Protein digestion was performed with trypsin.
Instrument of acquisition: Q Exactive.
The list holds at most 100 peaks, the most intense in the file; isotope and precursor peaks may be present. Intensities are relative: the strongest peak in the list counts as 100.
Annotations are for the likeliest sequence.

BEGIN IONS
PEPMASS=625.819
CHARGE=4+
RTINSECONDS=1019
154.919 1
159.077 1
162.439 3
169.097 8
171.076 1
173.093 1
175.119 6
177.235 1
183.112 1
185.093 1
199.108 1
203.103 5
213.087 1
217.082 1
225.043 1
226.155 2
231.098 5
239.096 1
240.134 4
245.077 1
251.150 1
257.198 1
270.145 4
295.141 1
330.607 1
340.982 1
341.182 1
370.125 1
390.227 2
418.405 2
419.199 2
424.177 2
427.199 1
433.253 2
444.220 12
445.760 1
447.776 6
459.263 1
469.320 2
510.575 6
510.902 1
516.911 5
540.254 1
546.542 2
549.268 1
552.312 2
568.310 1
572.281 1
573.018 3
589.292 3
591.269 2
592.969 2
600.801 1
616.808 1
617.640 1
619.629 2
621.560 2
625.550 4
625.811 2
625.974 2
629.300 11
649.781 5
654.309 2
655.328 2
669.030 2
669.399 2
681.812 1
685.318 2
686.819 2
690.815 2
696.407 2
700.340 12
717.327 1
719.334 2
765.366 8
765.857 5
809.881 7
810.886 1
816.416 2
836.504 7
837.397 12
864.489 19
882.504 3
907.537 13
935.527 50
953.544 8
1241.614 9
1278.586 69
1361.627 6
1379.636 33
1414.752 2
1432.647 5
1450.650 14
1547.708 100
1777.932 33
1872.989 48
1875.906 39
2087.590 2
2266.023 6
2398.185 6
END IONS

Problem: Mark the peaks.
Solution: 175.119 y(1), 444.220 y(4), 572.281 y(5), 629.300 y(6), 700.340 y(7), 837.397 y(8), 419.199 y(8) 2+, 591.269 y(11) 2+, 1278.586 y(12), 1379.636 y(13), 1450.650 y(14), 1547.708 y(15), 809.881 y(16) 2+, 540.254 y(16) 3+, 882.504 b(8), 953.544 b(9), 427.199 y(4)-NH3, 1361.627 y(13)-H2O, 681.812 y(13)-NH3 2+, 1432.647 y(14)-H2O, 717.327 y(14)-NH3 2+, 765.366 y(15)-H2O 2+, 765.857 y(15)-NH3 2+, 240.134 b(2)-H2O, 864.489 b(8)-H2O, 935.527 b(9)-H2O, 552.312 b(11)-H2O 2+, 621.560 parent-NH3 4+, 169.097 internal-AP, 173.093 internal-AT, 185.093 internal-PD-CO, 199.108 internal-TP, 203.103 internal-TE-CO, 213.087 internal-PD, 226.155 internal-KP, 231.098 internal-TE, 257.198 internal-KK, 270.145 internal-PAT, 341.182 internal-KPD

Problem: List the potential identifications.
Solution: EKKKPDGVAPATPNTEHAGQPGDR [99%]

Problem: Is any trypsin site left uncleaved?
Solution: Cleavage did not occur after K2 and K3; the total is 2.